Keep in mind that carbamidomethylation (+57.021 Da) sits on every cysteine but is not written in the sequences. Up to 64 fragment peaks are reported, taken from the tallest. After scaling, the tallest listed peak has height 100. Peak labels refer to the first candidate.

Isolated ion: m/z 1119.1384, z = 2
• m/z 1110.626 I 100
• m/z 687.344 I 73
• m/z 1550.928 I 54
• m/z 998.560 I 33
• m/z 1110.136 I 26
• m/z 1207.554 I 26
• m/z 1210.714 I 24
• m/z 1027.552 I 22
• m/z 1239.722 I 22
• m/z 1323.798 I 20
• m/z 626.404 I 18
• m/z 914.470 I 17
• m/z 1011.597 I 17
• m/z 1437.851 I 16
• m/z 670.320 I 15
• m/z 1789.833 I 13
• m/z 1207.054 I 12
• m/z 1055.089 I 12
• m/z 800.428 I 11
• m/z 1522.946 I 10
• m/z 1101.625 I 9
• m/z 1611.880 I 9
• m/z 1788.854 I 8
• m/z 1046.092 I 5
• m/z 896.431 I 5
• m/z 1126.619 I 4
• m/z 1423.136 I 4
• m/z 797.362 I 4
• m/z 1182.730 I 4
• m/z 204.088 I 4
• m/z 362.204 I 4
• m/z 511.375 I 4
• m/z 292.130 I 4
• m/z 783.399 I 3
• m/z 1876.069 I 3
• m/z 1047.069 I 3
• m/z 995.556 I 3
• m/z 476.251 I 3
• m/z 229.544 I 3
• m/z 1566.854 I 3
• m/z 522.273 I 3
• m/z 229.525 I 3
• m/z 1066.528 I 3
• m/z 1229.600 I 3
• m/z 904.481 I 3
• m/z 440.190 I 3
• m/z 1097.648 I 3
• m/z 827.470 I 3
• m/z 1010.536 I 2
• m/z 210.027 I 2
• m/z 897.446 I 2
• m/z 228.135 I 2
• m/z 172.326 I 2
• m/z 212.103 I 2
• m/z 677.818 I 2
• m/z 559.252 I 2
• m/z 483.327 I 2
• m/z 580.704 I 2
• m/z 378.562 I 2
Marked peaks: 362.20 -> y3 +NTK; 476.25 -> y4 +N; 687.34 -> y6 +PN; 800.43 -> y7 +L; 914.47 -> y8 +N; 1027.55 -> y9 +I; 1126.62 -> y10 +V; 1239.72 -> y11 +L; 1611.88 -> y15; 1055.09 -> y19++; 511.38 -> b4; 626.40 -> b5 +D; 998.56 -> b9; 1210.71 -> b11 +LV; 1323.80 -> b12 +I; 1437.85 -> b13 +N; 1550.93 -> b14 +L; 1876.07 -> b17 +PNN; 995.56 -> b18++ +N; 1046.09 -> b19++ +T; 670.32 -> y6-NH3; 783.40 -> y7-NH3; 897.45 -> y8-NH3; 1010.54 -> y9-NH3; 1182.73 -> a11; 1110.14 -> precursor-H2O++; 1110.63 -> precursor-NH3++; 212.10 -> internal PN; 228.14 -> internal IN; 440.19 -> internal PNNN
Peptide call: KLIRDGSIDLVINLPNNNTK (high)
Modifications: none
Elemental formula: C97H169N29O31
Theoretical neutral mass: 2236.2539 Da
Mass error: +3.7 ppm
Explained intensity: 76%
Bond coverage: 13 of 19
Protein: Carbamoyl-phosphate synthase [ammonia], mitochondrial (Cps1, Q8C196)
Position in protein: 1425-1444

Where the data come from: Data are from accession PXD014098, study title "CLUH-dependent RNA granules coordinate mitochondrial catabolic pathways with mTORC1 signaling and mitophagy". Source species: Mus musculus. Sample conditions: material: primary hepatocytes; genotype: liver-specific Cluh knockout. Digest: trypsin. Instrument = Q Exactive; fragmentation = HCD.